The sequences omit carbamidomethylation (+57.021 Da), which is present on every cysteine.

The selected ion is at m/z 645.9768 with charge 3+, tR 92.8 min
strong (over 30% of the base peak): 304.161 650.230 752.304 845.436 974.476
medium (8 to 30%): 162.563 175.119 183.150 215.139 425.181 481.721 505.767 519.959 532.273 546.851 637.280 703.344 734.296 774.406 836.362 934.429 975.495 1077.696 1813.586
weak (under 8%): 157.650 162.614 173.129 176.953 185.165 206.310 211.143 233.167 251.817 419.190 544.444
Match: MRGYEDPIEAELIDER
How sure: very high, 99%
Formula: C82H130N22O30S | Monoisotopic mass: 1934.9044 Da | Error: +2.2 ppm | Share of listed intensity explained: 60% | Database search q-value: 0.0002 | Observed mass: 1934.909 Da | Residues the ladder does not order: M1-E5, E11-L12
Interpreted peaks: {"y1": 175.119, "internal PI-28": 183.150, "internal PI": 211.143, "y2": 304.161, "y3": 419.190, "b7^2+": 425.181, "b8^2+": 481.721, "y4": 532.273, "b5": 637.280, "b6-18": 734.296, "b6": 752.304, "y6": 774.406, "y7": 845.436, "y8": 974.476}

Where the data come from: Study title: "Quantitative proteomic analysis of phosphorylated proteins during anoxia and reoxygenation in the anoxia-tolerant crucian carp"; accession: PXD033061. The sample was sourced from Carassius carassius. The study asks how protein phosphorylation in the brain and liver of the anoxia-tolerant crucian carp changes during anoxia and reoxygenation. Fish were kept 5 days in normoxia, 5 days in anoxia, or 5 days in anoxia followed by 1 day of reoxygenation, and phosphopeptides were quantified label-free. This deposit holds only brain runs. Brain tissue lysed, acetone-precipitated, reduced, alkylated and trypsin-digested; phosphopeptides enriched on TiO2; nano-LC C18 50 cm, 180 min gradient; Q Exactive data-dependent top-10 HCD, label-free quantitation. Sample details: material: brain; extract: phosphopeptides (TiO2 enrichment). Cleaved with trypsin. The experiment used Q Exactive as its mass spectrometer.